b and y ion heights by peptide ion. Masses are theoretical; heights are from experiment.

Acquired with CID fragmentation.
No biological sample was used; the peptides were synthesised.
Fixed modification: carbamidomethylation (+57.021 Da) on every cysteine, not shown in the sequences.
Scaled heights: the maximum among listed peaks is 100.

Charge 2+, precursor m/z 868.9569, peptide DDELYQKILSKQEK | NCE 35
1590.801 (2) = b13
1461.758 (6) = b12
1377.810 (1) = y11
1333.700 (15) = b11
1264.726 (22) = y10
1205.605 (7) = b10
1118.573 (31) = b9
1101.663 (29) = y9
1005.489 (29) = b8
973.604 (33) = y8
892.405 (4) = b7
845.509 (37) = y7
811.443 (66) = y13++
795.904 (25) = b13++
764.310 (9) = b6
753.930 (100) = y12++
732.425 (45) = y6
731.383 (10) = b12++
689.409 (30) = y11++
636.251 (11) = b5
632.867 (13) = y10++
619.341 (37) = y5
551.335 (3) = y9++
532.309 (10) = y4
503.248 (1) = b8++
473.188 (16) = b4
423.258 (1) = y7++
404.214 (8) = y3
360.104 (17) = b3
276.155 (2) = y2

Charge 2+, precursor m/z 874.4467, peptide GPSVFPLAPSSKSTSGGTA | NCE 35
1506.780 (1) = y16
1443.748 (2) = b15
1407.711 (16) = y15
1356.716 (4) = b14
1260.643 (100) = y14
1255.668 (3) = b13
1168.636 (5) = b12
1163.590 (8) = y13
1050.506 (25) = y12
1040.541 (5) = b11
979.469 (85) = y11
953.509 (5) = b10
882.416 (2) = y10
866.477 (45) = b9
845.936 (13) = y18++
829.923 (34) = b18++
797.410 (7) = y17++
795.384 (8) = y9
779.399 (7) = b17++
769.424 (54) = b8
753.894 (7) = y16++
722.378 (10) = b15++
708.352 (4) = y8
704.359 (30) = y15++
698.387 (11) = b7
678.862 (4) = b14++
630.825 (5) = y14++
628.338 (4) = b13++
585.303 (2) = b6
584.822 (3) = b12++
582.299 (2) = y13++
580.257 (2) = y7
525.757 (11) = y12++
490.238 (1) = y11++
488.250 (9) = b5
398.196 (1) = y9++
392.178 (1) = y5
341.182 (2) = b4

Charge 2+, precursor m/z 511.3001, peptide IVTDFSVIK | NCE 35
908.509 (3) = y8
875.487 (2) = b8
809.440 (100) = y7
762.403 (2) = b7
708.393 (4) = y6
593.366 (3) = y5
576.303 (1) = b5
454.758 (2) = y8++
446.297 (3) = y4
429.234 (2) = b4
405.224 (3) = y7++
314.207 (3) = b3
260.197 (1) = y2
213.160 (25) = b2

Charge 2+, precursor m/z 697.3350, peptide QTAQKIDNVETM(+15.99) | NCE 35
1228.617 (31) = b11
1164.557 (22) = y10
1127.569 (81) = b10
1093.519 (31) = y9
998.527 (100) = b9
965.461 (33) = y8
899.458 (22) = b8
837.366 (25) = y7
785.415 (31) = b7
724.282 (28) = y6
670.388 (42) = b6
633.306 (8) = y11++
614.812 (33) = b11++
609.255 (33) = y5
582.782 (8) = y10++
564.288 (6) = b10++
557.304 (11) = b5
547.263 (8) = y9++
495.212 (31) = y4
429.209 (8) = b4
396.144 (47) = y3
301.151 (3) = b3
267.101 (64) = y2
230.114 (6) = b2

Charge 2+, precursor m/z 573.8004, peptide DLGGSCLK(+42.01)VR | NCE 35
972.482 (35) = b9
918.483 (87) = y8
873.413 (25) = b8
861.461 (27) = y7
804.440 (28) = y6
717.408 (46) = y5
703.308 (19) = b7
590.224 (6) = b6
557.377 (29) = y4
516.287 (10) = y9++
459.745 (100) = y8++
444.293 (46) = y3
431.234 (5) = y7++
430.193 (16) = b5
402.723 (8) = y6++
359.207 (3) = y5++
343.161 (11) = b4
286.140 (8) = b3
274.187 (33) = y2
229.118 (19) = b2
175.119 (14) = y1

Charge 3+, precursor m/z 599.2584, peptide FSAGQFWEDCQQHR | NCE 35
824.850 (30) = y13++
781.334 (100) = y12++
745.815 (28) = y11++
717.304 (4) = y10++
653.275 (9) = y9++
579.741 (4) = y8++
235.108 (5) = b2

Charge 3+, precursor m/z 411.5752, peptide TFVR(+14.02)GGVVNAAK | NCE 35
566.335 (10) = y11++
502.298 (5) = y5
492.801 (100) = y10++
443.267 (4) = y9++
403.230 (7) = y4
366.214 (2) = b7++
251.653 (1) = y5++
249.123 (10) = b2

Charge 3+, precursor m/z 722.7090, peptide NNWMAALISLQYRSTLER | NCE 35
1001.487 (2) = b9
969.517 (79) = y16++
924.490 (1) = y7
914.455 (3) = b8
876.477 (100) = y15++
875.441 (2) = b15++
810.957 (65) = y14++
801.371 (2) = b7
775.438 (33) = y13++
739.920 (22) = y12++
688.287 (5) = b6
683.378 (11) = y11++
626.836 (10) = y10++
617.250 (4) = b5
605.325 (2) = y5
583.320 (11) = y9++
546.213 (3) = b4
526.778 (5) = y8++
518.293 (3) = y4
462.749 (1) = y7++
415.172 (18) = b3
381.217 (2) = y6++
229.093 (4) = b2

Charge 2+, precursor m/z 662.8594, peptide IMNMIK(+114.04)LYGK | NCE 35
1211.628 (3) = y9
1178.606 (18) = b9
1121.585 (44) = b8
1080.587 (83) = y8
966.544 (27) = y7
958.521 (33) = b7
845.437 (23) = b6
835.504 (68) = y6
722.420 (100) = y5
606.317 (65) = y9++
603.299 (31) = b5
589.807 (3) = b9++
561.296 (2) = b8++
540.797 (66) = y8++
490.215 (23) = b4
483.776 (4) = y7++
480.282 (49) = y4
423.222 (1) = b6++
418.255 (2) = y6++
367.198 (33) = y3
361.713 (2) = y5++
359.175 (41) = b3
245.132 (14) = b2
204.134 (15) = y2

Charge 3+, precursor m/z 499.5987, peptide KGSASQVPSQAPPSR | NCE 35
1041.532 (6) = b11
970.495 (3) = b10
842.437 (7) = b9
839.437 (12) = y8
742.384 (5) = y7
684.847 (2) = y14++
661.839 (2) = b14++
658.352 (81) = b7
656.336 (3) = y13++
655.352 (8) = y6
569.796 (3) = b12++
559.283 (18) = b6
527.294 (35) = y5
521.270 (78) = b11++
485.751 (34) = b10++
469.756 (4) = y9++
456.257 (100) = y4
431.225 (3) = b5
421.722 (7) = b9++
420.222 (78) = y8++
378.206 (6) = b8++
359.204 (10) = y3
344.193 (1) = b4
329.680 (8) = b7++
328.180 (7) = y6++
280.145 (2) = b6++
264.150 (5) = y5++
228.632 (22) = y4++